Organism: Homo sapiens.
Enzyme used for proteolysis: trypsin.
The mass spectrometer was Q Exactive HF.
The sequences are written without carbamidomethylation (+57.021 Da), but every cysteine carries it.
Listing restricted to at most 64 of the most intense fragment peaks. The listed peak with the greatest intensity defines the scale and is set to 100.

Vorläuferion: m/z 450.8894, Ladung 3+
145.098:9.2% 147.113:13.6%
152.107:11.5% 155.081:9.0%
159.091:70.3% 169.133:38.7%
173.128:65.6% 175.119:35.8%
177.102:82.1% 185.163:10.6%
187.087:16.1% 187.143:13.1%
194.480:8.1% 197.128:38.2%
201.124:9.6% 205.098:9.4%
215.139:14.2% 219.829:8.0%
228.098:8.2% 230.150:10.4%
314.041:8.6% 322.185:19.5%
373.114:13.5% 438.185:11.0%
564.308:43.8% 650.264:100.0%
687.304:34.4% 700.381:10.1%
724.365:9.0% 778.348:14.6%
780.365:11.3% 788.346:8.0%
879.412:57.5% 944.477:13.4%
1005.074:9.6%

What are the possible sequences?
LTAWTKPDCMK
Estimated confidence: confident, 99%

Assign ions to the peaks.
  147.113 y1
  159.091 imm W
  187.143 a2
  197.128 b2-18
  215.139 b2
  438.185 y3
  650.264 y5
  879.412 y7

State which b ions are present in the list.
b2.

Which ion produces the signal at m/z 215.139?
m/z 215.139 is labelled b2, which refers to the first 2 residues (LT), charge 1+.

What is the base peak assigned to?
The peak at m/z 650.264 comes from y5, that is, the last 5 residues (PDCMK), charge 1+.